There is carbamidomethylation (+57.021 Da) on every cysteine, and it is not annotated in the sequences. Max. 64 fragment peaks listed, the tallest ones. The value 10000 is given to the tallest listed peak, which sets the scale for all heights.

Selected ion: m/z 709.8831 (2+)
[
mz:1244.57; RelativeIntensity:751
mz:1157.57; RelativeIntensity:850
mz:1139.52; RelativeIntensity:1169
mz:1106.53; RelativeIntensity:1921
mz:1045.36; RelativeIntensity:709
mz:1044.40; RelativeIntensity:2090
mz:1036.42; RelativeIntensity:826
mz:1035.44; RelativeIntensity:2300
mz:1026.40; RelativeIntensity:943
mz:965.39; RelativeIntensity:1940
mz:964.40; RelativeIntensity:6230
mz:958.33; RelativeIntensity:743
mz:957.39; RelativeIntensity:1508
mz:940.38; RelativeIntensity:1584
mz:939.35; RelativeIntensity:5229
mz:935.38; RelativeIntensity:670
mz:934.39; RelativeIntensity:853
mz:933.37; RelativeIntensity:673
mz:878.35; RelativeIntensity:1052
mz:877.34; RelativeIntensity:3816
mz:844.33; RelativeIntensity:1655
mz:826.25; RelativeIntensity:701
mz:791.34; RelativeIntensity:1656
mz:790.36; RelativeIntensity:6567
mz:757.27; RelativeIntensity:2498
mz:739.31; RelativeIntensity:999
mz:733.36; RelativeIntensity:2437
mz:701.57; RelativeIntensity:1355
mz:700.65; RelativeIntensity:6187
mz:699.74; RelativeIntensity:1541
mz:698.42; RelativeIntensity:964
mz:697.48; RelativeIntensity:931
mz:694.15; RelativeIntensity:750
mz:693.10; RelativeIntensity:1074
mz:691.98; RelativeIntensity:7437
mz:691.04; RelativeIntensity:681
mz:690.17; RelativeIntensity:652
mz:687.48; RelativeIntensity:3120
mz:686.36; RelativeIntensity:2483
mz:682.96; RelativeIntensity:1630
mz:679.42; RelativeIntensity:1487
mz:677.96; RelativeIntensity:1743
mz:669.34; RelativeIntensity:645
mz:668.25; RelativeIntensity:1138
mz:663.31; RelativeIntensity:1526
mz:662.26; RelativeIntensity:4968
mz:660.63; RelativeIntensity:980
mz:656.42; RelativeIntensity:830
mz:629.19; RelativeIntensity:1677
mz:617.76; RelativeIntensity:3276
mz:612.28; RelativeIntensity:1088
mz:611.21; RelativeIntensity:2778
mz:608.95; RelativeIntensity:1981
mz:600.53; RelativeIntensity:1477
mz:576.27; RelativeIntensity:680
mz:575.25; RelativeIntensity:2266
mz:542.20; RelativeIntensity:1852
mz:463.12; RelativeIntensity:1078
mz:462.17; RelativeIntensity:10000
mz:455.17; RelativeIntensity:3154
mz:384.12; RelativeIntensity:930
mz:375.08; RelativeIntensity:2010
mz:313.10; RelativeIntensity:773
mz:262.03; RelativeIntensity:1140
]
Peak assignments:
y2 +SR: 262.03
y3 +L: 375.08
y4 +S: 462.17
y5 +I: 575.25
y6 +S: 662.26
y7 +A: 733.36
y8 +G: 790.36
y9 +S: 877.34
y10 +S: 964.40
y11 +A: 1035.44
y12 +A: 1106.53
y13^2 +Q: 617.76
b3 +ALQ: 313.10
b4 +A: 384.12
b5 +A: 455.17
b6 +S: 542.20
b7 +S: 629.19
b8 +G: 686.36
b9 +A: 757.27
b10 +S: 844.33
b11 +I: 957.39
b12 +S: 1044.40
b13 +L: 1157.57
b14 +S: 1244.57
b7-H2O: 611.21
b8-H2O: 668.25
b9-H2O: 739.31
b10-H2O: 826.25
b11-H2O: 939.35
b12-H2O: 1026.40
b13-H2O: 1139.52
prec-H2O^2: 700.65
y4 13C: 463.12
y5 13C: 576.27
b7-H2O 13C: 612.28
y6 13C: 663.31
y8 13C: 791.34
y9 13C: 878.35
b11 13C: 958.33
y10 13C: 965.39
y11 13C: 1036.42
b12 13C: 1045.36
Likeliest peptide: ALQAASSGASISLSR
How sure: very high, 99%
Runners-up: none
Formula: C58H103N19O22; Error: -0.6 ppm; Bond coverage: 13 of 14; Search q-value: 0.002; Source protein: Flagellar basal body rod protein FlgB (VC_2200, Q9KQ07); Residues: 48-62; Species: Vibrio cholerae

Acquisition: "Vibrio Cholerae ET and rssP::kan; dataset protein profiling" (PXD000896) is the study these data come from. Sample: Vibrio cholerae. The protein sample was treated with trypsin for digestion. Analysis was carried out on LTQ Orbitrap Velos. Fragments were measured at unit resolution, so match them within 0.5 m/z.